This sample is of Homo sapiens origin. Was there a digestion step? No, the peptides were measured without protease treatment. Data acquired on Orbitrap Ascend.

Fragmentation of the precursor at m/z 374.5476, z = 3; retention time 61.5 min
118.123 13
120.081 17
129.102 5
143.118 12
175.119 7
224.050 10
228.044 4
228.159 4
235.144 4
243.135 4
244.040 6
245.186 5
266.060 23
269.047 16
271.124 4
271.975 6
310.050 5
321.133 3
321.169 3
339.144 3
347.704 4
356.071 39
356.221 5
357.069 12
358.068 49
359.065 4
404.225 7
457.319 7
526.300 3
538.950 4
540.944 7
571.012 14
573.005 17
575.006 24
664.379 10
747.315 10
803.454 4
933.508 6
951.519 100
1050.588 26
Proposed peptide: AVMRFLTQR
Assignment confidence: high
Alternatives: none found
Precursor mass error: +3.1 ppm; Cleavages seen: 5 of 8; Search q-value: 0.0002
Assigned peaks: y1 175.119, y3 404.225, y5 664.379, y7 951.519, y8 1050.588, y6-NH3 803.454, y7-H2O 933.508, a2 143.118, imm. F 120.081